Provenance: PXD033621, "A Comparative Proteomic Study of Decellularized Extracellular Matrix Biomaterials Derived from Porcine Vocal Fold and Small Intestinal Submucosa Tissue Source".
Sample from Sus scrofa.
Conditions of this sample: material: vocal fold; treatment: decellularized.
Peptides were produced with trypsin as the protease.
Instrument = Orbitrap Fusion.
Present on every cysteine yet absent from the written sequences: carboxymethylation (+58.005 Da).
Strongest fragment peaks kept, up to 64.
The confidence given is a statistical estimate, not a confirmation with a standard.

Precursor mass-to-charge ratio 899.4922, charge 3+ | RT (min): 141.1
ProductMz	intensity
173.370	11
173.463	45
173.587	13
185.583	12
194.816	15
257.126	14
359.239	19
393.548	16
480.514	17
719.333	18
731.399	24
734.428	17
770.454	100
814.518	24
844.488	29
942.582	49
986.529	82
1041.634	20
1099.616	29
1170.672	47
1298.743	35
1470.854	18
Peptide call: IFVEELLGQLQQQALSEPAVVQTR (low, 60%)
Measured neutral mass: 2695.455 Da
Assigned peaks: 257.126 -> int QQ, 731.399 -> b6, 770.454 -> y7, 844.488 -> b7, 986.529 -> y9, 1099.616 -> y10